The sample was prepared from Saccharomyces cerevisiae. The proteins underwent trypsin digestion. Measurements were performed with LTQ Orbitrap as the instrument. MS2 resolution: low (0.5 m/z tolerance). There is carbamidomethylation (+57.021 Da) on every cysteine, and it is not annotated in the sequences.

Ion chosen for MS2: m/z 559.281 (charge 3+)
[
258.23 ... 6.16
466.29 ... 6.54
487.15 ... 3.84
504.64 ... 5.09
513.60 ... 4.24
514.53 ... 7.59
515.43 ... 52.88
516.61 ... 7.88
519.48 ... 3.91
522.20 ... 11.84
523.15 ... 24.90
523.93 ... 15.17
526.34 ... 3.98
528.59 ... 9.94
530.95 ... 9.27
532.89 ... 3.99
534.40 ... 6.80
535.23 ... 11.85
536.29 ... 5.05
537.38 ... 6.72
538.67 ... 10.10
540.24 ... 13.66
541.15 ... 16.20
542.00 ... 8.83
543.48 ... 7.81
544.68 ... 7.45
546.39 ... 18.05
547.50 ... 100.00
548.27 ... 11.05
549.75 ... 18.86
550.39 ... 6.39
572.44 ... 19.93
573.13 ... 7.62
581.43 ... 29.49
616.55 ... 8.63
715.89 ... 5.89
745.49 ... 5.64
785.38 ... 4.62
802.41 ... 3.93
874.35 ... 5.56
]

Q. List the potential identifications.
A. QKFDSPVEETPATAR
Estimated probability: 99%

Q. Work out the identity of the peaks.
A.
  515.43 y(5)+
  581.43 b(10)++
  572.44 b(10)-H2O++
  522.20 b(9)-NH3++ or b(9)-H2O++
  530.95 b(9)++
  616.55 y(6)+
  516.61 y(5)+ isotope
  466.29 b(8)++
  258.23 y(5)++
  715.89 b(13)++
  745.49 y(7)+
  874.35 y(8)+
  785.38 b(7)-NH3+
  802.41 b(7)+

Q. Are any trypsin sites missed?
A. 1 missed: after K2.